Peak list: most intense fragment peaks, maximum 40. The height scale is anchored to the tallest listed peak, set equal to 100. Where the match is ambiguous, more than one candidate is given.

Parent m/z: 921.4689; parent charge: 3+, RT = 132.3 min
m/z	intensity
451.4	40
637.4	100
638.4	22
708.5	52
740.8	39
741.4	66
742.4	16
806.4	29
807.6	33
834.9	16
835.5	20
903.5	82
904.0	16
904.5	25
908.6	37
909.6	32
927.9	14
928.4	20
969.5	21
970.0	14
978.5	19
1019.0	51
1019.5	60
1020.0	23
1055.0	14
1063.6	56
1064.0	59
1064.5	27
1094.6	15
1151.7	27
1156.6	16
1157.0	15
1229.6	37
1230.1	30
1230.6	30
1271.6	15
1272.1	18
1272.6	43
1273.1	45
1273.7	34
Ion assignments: [(451.4, "y1 +K(+304.21)"), (637.4, "y2 +W"), (708.5, "y3 +A"), (807.6, "y4 +V"), (908.6, "y5 +T"), (1094.6, "y6 +W"), (1151.7, "y7 +G"), (741.4, "b4"), (806.4, "b14 2+"), (834.9, "b15 2+ +G"), (928.4, "b16 2+ +W"), (978.5, "b17 2+ +T"), (1063.6, "b19 2+ +VA"), (1156.6, "b20 2+ +W"), (969.5, "b17-H2O 2+"), (638.4, "y2 isotope"), (742.4, "b4 isotope")]
Shortlist:
1. (+304.21)-YDSAPATDGSGTALGWTVAWK(+304.21), fairly confident, 90%
PTMs: an iTRAQ 8-plex tag on the N-terminus and an iTRAQ 8-plex tag on K21
Molecular formula: C111[13C]14H188N30[15N]2O38
Precursor mass error: -11.7 ppm
Intensity explained: 44%
Bond coverage: 8 of 20
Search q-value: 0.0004
Taxon: Streptomyces avidinii
Observed mass: 2761.385 Da
Residues the ladder does not order: Y1-A4, P5-L14

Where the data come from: The biological source of the sample is Homo sapiens. Sample details: material: brain frontal lobe extract; clinical group: non-dementia postmortem; extract: streptavidin affinity capture eluate with biotinylated somatostatin peptide baits; mixed baits: SST28, SST14, SST14Δ7–10 control. Proteins were digested with trypsin. Run on Orbitrap Fusion ETD, fragmented with CID. Low-resolution MS/MS; allow 0.5 m/z on fragment masses.